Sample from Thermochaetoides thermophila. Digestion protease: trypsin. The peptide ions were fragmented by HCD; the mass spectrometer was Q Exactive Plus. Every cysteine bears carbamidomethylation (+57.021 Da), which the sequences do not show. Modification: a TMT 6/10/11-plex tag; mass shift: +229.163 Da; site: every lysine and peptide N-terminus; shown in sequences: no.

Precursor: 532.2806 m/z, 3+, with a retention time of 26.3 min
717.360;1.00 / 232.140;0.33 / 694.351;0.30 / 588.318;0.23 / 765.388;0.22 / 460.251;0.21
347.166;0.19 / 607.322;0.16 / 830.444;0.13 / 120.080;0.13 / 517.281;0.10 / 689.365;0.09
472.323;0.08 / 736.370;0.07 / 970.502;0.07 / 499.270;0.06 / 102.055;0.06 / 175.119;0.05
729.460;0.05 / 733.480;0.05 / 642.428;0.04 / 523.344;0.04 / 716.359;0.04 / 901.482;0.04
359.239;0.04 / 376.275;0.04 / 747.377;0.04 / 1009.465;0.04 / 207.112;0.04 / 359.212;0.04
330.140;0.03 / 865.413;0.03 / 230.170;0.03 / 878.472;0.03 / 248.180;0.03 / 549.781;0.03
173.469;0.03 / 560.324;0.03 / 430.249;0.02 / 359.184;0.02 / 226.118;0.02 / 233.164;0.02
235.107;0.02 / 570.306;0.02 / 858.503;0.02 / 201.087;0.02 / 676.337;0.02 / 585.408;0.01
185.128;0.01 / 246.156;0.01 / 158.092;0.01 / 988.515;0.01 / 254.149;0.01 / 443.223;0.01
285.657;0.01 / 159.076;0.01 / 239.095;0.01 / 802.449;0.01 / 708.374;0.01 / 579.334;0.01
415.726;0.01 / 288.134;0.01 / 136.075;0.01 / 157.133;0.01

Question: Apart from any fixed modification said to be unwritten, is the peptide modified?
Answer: Yes, the peptide is modified: deamidation on N11.

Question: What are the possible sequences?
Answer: EASAEIASFIN(+0.98)GR
Estimated probability: 99%
Not ruled out: none

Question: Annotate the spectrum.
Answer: 717.360 is b5; 232.140 is y2; 694.351 is y6; 588.318 is b4; 765.388 is y7; 460.251 is y4; 347.166 is y3; 607.322 is y5; 830.444 is b6; 120.080 is imm(F); 517.281 is b3; 689.365 is a5; 970.502 is b8-H2O; 499.270 is b3-H2O; 102.055 is imm(E); 175.119 is y1; 901.482 is b7; 747.377 is y7-H2O; 207.112 is internal-SF-CO; 359.212 is b1; 330.140 is y3-NH3; 230.170 is whole tag; 878.472 is y8; 560.324 is a4; 430.249 is b2; 235.107 is internal-SF; 570.306 is b4-H2O; 201.087 is internal-AE; 676.337 is y6-H2O; 185.128 is internal-IA; 158.092 is y1-NH3; 988.515 is b8; 443.223 is y4-NH3; 159.076 is internal-AS; 802.449 is a6; 157.133 is internal-IA-CO

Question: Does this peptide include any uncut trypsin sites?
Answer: No.

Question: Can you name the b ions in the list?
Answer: b1, b2, b3, b4, b5, b6, b7 and b8.